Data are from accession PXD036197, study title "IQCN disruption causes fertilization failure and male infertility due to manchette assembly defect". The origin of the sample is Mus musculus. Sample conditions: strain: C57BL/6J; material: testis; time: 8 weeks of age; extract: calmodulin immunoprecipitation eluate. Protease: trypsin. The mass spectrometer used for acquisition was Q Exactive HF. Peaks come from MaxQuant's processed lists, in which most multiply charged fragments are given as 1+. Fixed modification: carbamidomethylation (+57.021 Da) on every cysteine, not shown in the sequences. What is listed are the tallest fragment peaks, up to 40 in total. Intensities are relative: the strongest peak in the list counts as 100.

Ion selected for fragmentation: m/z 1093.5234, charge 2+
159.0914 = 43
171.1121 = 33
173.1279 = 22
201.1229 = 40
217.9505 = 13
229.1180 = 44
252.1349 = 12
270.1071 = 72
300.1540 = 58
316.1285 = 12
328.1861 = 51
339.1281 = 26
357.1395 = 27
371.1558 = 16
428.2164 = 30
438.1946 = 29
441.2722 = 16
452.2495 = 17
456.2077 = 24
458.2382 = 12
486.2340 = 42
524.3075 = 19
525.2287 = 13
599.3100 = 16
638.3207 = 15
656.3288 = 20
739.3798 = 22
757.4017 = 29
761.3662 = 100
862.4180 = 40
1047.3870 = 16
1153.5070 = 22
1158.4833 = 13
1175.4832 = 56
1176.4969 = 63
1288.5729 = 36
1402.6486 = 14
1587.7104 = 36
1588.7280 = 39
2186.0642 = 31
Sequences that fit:
#1 GLEWIGEIHPDSGTINYTPS: 85%
#2 something else: 15%
Modified residues: none
Molecular formula: C98H144N24O33
Error: -0.2 ppm
Matched intensity: 27%
Bond coverage: 6 of 19
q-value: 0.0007
Precursor neutral mass: 2185.032 Da
Cleavage: one end was not made by the enzyme
Stretches of unproven order: G1-L2, E7-I8, H9-S20
Ion assignments:
159.0914  Imm-W
171.1121  b2
300.1540  b3
357.1395  int(PDSG)
458.2382  a4
486.2340  b4
599.3100  b5
638.3207  b6-H2O
656.3288  b6
1288.5729  y12
1587.7104  y15